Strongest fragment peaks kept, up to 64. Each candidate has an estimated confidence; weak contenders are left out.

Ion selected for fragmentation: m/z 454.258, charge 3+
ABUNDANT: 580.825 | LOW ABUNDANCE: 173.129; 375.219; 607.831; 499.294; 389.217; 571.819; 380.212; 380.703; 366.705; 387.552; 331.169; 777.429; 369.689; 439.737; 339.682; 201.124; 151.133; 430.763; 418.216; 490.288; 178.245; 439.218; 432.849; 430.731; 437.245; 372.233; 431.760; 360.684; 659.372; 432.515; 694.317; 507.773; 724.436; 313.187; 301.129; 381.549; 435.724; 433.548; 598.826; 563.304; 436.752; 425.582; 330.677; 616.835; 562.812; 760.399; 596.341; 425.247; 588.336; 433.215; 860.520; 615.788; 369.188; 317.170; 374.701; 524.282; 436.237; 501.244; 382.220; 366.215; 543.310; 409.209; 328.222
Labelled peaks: 173.129 is a2; 201.124 is b2; 301.129 is int YH; 387.552 is y9^3; 425.247 is y10^3; 425.582 is y10^3 isotope; 430.763 is y7^2; 490.288 is y8-18^2; 499.294 is y8^2; 501.244 is b4; 543.310 is b9^2; 571.819 is y9-18^2; 580.825 is y9^2; 598.826 is b10-18^2; 607.831 is b10^2; 860.520 is y7
Call: SIYHTTRLLEK
Match probability: 99%
Runners-up: none
Modifications: none
Formula: C61H101N17O18
Share of listed intensity explained: 54%
Cleavages seen: 6 of 10
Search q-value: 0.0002

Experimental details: The biological material was derived from Homo sapiens. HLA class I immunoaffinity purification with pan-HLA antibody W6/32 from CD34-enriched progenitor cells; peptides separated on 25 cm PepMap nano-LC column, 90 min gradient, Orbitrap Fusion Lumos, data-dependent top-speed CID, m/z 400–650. Sample details: material: CD34-enriched hematopoietic progenitor cells from mobilized blood; clinical group: benign (no hematological malignancy); extract: HLA class I peptides (W6/32 immunoaffinity); method: nano-LC-MS/MS, Orbitrap Fusion Lumos, CID, positive. The peptides under study were measured in the absence of a protease digestion step. Tandem mass spectra were obtained by CID.